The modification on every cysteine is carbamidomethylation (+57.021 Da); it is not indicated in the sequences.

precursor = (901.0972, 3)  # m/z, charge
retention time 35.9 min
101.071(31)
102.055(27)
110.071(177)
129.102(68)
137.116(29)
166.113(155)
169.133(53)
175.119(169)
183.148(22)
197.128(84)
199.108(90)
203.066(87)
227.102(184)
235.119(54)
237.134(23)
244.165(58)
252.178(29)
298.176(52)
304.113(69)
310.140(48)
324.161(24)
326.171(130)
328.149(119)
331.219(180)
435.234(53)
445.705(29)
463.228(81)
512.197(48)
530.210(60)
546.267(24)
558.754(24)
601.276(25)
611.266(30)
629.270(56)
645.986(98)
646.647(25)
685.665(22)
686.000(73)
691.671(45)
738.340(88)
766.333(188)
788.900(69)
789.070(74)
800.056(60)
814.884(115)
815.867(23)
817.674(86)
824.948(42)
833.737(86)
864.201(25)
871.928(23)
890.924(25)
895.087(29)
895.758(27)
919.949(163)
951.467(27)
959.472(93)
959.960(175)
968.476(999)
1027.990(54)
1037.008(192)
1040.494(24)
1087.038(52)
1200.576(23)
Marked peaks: 101.071 (immonium Q); 102.055 (immonium E); 110.071 (immonium H); 166.113 (y(2)(2+)); 175.119 (y(1)); 199.108 (TP internal); 203.066 (b(2)); 227.102 (PE internal); 235.119 (HP internal); 237.134 (VH internal); 298.176 (PIS internal); 304.113 (b(3)); 310.140 (TPE-H2O internal); 324.161 (y(5)(2+)); 326.171 (PEV internal); 328.149 (TPE internal); 331.219 (y(2)); 445.705 (y(7)(2+)); 463.228 (PEVH internal); 512.197 (b(5)-H2O); 530.210 (b(5)); 558.754 (y(9)(2+)); 611.266 (b(6)-H2O); 629.270 (b(6)); 738.340 (a(7)); 766.333 (b(7)); 800.056 (y(21)(3+)); 814.884 (y(14)(2+)); 895.087 (precursor-H2O(3+)); 919.949 (y(16)(2+)); 959.472 (y(17)-H2O(2+)); 959.960 (y(17)-NH3(2+)); 968.476 (y(17)(2+)); 1027.990 (b(19)(2+)); 1037.008 (y(18)(2+))
Ranked matches: {"SDTPEVHPPLPISQSPENESNDRR": "confident, 99%"}
Modifications: none; Elemental formula: C112H177N35O43; Monoisotopic mass: 2700.2739 Da; Error: -1.5 ppm; Share of listed intensity explained: 76%; Protein: Histone-lysine N-methyltransferase 2A (KMT2A, Q03164); Residues: 504-527; Protein's organism: Homo sapiens

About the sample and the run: The origin of the sample is Homo sapiens. The sample: strain: HEK293T; material: nuclear extract pull-down; extract: mononucleosome pull-down, in-gel digest; bait: H2AK119ub1 mononucleosome and unmodified H2A mononucleosome mixed. Cleaved with trypsin. Instrument and fragmentation method: Q Exactive, HCD.